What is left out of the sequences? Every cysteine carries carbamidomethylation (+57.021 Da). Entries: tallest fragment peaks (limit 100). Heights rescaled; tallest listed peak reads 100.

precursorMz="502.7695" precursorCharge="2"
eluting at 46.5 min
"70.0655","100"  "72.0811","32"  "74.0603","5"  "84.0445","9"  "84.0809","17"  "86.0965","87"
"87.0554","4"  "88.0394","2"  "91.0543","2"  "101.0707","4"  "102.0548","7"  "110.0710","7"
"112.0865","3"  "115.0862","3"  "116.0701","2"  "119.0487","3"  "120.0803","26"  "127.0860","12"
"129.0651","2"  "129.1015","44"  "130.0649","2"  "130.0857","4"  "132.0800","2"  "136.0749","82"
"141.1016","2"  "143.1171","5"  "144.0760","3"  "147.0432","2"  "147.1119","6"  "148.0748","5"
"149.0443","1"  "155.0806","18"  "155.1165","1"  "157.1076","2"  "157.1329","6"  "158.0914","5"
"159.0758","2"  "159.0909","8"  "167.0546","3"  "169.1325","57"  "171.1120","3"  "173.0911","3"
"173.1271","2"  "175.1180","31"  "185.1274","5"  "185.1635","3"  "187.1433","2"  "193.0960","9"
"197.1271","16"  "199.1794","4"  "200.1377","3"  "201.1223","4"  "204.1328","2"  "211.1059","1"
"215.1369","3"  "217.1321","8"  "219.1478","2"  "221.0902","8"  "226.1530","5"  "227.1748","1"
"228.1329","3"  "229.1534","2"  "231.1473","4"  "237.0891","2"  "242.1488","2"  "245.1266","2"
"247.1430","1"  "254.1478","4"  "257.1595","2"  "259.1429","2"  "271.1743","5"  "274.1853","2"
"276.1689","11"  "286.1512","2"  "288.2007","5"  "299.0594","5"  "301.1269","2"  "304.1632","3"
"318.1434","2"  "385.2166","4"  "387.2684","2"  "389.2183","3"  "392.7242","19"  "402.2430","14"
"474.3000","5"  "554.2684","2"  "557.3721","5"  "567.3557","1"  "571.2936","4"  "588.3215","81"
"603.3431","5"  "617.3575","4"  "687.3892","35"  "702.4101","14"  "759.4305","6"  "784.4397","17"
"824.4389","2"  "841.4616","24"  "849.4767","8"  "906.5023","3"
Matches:
#1 YGPVWNLR, probability 99%
Formula: C48H69N13O11; Precursor error: +0.5 ppm; Share of listed intensity explained: 69%; Cleavages seen: 7 of 7; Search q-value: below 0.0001; Protein: Large ribosomal subunit protein uL3m (PTTT1_LOCUS45416, A0A8J9SEJ7); Residues: 6-13; Protein's organism: Phaeodactylum tricornutum; Precursor neutral mass: 1003.524 Da
Fragment annotation:
70.07 imm. P
86.10 imm. L/I
136.07 imm. Y
588.32 y4
169.13 int PV-CO
687.39 y5
72.08 imm. V
175.12 y1
841.46 y7
392.72 y6^2+
155.08 int GP
784.44 y6
197.13 int PV
402.24 y3
127.09 int GP-CO
193.10 a2
159.09 imm. W
221.09 b2
288.20 y2
158.09 y1-NH3
271.17 y2-NH3
254.15 int GPV
385.22 y3-NH3
571.29 y4-NH3
87.06 imm. N
228.13 int NL
112.09 imm. R-NH3
200.14 int NL-CO
318.14 b3
824.44 y7-NH3
286.15 y4-NH3^2+
157.11 y1-H2O
301.13 int WN

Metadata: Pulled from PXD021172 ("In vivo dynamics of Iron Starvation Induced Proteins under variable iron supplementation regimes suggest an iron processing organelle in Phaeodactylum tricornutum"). The sample was taken from Phaeodactylum tricornutum. Digestion: trypsin. Instrument | Q Exactive Plus.